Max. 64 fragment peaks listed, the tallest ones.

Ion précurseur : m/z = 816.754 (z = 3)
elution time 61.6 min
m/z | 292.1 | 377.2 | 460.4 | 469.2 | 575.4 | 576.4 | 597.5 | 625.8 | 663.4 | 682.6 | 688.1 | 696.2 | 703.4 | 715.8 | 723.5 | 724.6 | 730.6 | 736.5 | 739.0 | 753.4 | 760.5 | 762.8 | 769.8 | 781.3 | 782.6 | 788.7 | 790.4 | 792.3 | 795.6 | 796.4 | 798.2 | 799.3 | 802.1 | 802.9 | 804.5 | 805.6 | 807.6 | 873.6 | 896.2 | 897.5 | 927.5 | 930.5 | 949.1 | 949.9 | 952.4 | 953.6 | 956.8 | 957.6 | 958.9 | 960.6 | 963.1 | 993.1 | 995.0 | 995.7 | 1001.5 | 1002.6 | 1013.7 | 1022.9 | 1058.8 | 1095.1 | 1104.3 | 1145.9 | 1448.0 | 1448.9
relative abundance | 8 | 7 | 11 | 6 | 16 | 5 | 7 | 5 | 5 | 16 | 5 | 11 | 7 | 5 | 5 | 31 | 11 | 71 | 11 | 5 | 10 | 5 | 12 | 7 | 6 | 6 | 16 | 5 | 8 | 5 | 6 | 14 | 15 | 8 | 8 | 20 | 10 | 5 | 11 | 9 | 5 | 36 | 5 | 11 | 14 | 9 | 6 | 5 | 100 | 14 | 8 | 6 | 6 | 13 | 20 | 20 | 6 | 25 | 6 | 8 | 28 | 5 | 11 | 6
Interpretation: YAGLKPEELPTC[Carbamidomethyl]ESLK[Carbamidomethyl]DTIAR
Assignment confidence: 70%
Fragment assignments:
292.1,b(3)
460.4,y(4)
575.4,y(5)
576.4,y(5) iso1
724.6,y(12)^2
739.0,y(19)^3
760.5,y(6)
788.7,b(14)^2
873.6,y(7)
958.9,y(16)^2
960.6,y(8)
995.0,b(17)^2
1001.5,b(9)
1013.7,y(17)-H2O^2
1022.9,y(17)^2

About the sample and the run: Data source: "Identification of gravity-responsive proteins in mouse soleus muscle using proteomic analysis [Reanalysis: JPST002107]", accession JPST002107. Species: Mus musculus. The proteins were cleaved with trypsin. MS2 spectra: CID, acquired on LTQ Orbitrap Elite. Fragment m/z values are accurate only to about 0.5.